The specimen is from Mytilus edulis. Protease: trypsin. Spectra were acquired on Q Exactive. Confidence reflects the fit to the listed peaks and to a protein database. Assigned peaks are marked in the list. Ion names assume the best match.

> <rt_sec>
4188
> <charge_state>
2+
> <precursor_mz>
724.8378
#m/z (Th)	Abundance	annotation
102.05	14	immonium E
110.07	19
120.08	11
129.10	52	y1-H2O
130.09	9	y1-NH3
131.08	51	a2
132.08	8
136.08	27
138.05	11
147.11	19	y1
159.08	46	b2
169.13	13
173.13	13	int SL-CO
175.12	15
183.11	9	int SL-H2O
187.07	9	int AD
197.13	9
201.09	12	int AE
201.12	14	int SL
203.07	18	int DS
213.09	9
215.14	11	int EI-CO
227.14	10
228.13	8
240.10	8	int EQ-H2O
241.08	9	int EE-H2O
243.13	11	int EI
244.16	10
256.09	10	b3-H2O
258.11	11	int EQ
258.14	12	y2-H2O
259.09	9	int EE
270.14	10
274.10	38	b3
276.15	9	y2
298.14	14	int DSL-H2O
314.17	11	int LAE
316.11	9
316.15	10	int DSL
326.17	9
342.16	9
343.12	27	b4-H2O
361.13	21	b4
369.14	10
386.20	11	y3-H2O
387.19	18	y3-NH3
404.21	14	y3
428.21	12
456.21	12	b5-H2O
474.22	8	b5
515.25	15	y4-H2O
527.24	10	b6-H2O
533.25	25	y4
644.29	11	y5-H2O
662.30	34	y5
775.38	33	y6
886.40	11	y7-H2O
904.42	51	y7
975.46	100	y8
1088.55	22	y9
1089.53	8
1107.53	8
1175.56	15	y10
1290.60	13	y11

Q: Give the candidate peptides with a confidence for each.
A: SADSLAEIEEQEK, 0.99

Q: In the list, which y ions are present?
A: y1, y2, y3, y4, y5, y6, y7, y8, y9, y10 and y11.

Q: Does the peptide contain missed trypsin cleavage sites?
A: None.